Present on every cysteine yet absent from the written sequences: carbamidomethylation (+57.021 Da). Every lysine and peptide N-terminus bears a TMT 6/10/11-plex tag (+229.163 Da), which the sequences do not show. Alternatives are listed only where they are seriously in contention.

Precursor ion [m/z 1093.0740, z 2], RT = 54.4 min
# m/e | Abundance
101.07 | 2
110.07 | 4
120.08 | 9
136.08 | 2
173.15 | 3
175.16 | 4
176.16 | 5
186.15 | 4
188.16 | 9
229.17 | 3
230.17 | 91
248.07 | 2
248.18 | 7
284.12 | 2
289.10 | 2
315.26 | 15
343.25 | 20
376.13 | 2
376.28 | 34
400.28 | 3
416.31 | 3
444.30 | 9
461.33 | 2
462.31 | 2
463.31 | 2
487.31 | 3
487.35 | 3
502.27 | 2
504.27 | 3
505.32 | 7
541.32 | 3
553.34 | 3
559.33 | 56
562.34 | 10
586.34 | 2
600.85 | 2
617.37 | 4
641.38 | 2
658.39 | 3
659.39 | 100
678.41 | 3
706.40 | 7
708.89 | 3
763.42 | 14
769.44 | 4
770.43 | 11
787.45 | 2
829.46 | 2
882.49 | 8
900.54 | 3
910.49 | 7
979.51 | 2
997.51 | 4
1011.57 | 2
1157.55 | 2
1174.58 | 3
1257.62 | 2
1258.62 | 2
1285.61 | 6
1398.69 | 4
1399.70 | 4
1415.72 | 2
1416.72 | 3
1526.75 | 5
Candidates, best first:
#1 LTDFGFSCQLQPGEK | 99%
PTMs: only the fixed ones
Elemental formula: C92[13C]8H155N21[15N]2O29S
Mass error: +2.0 ppm
Share of listed intensity explained: 84%
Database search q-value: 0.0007
Taxon: Mus musculus
Identified fragments:
- Imm-Q, 101.07
- Imm-F, 120.08
- intact tag, 230.17
- internal SC, 248.07
- internal PGE, 284.12
- internal CQ, 289.10
- a1, 315.26
- b1, 343.25
- internal SCQ, 376.13
- y1, 376.28
- a2, 416.31
- b2, 444.30
- y2-H2O, 487.31
- y2, 505.32
- b3-H2O, 541.32
- b3, 559.33
- y3, 562.34
- y4-H2O, 641.38
- y4, 659.39
- a4, 678.41
- b4, 706.40
- b5, 763.42
- y5-H2O, 769.44
- y5-NH3, 770.43
- y5, 787.45
- a6, 882.49
- y6, 900.54
- b6, 910.49
- b7-H2O, 979.51
- b7, 997.51
- y7-NH3, 1011.57
- b8, 1157.55
- a9, 1257.62
- a9 iso1, 1258.62
- b9, 1285.61
- b10, 1398.69
- b10 iso1, 1399.70
- b11, 1526.75

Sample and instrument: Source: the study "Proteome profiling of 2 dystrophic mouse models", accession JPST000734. Organism(s): Mus musculus. Sample details: strain: C57BL/6 background; material: tibialis anterior muscle; health: mixed: healthy and Duchenne muscular dystrophy models; time: 16 weeks of age; multiplexed genotypes: wild type, mdx, mdx52 (3 mice each); fraction: IEF fraction 40. enzyme=trypsin. The instrument was Q Exactive, and the fragmentation method was HCD.